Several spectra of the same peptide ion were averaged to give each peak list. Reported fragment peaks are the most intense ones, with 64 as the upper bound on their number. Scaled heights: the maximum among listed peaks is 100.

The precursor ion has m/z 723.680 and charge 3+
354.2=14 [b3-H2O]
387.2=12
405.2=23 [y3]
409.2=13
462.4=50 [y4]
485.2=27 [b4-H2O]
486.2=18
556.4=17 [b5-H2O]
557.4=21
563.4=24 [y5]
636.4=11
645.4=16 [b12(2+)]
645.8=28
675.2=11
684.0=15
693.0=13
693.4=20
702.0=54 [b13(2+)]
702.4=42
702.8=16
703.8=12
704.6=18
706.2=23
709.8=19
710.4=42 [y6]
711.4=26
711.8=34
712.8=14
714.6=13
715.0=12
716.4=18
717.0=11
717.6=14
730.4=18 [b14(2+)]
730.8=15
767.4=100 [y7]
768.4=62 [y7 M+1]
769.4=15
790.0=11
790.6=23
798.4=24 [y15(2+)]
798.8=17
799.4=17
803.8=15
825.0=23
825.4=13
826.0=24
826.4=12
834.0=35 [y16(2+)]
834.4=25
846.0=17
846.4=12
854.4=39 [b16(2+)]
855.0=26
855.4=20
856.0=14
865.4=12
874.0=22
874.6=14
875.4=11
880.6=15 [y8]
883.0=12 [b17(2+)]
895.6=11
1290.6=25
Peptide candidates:
1. EELMATDSAIDILGFTGEEK 99%
Mods: none
Matched intensity: 41%

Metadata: The sample material stems from Danio rerio. How were the ions fragmented? By CID. Fragment m/z values are accurate only to about 0.5.